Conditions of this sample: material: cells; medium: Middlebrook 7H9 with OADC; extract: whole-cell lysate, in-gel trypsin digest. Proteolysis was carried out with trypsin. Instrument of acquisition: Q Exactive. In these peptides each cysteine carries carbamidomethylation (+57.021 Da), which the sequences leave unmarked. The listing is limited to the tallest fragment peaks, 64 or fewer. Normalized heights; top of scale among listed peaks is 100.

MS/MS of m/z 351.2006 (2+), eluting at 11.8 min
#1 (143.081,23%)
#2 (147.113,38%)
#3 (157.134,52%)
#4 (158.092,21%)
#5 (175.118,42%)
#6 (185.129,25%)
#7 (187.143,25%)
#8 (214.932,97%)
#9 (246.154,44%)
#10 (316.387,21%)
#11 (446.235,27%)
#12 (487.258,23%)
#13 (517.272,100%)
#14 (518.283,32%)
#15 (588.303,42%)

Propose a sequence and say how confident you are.
LAAAEAR
Confidence in the match: firm, 98%

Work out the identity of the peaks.
143.08 internal-AA, 157.13 a2, 158.09 y1-NH3, 175.12 y1, 185.13 b2, 246.15 y2, 446.24 y4, 517.27 y5, 588.30 y6

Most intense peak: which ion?
Peak m/z 517.272 -> y5: the last 5 residues (AAEAR), charge 1+.

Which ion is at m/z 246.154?
The peak at m/z 246.154 comes from y2, that is, the last 2 residues (AR), charge 1+.

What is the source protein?
ATP synthase subunit b-delta (atpFH, P9WPV3), residues 437 to 443 (shared; other genes: 1).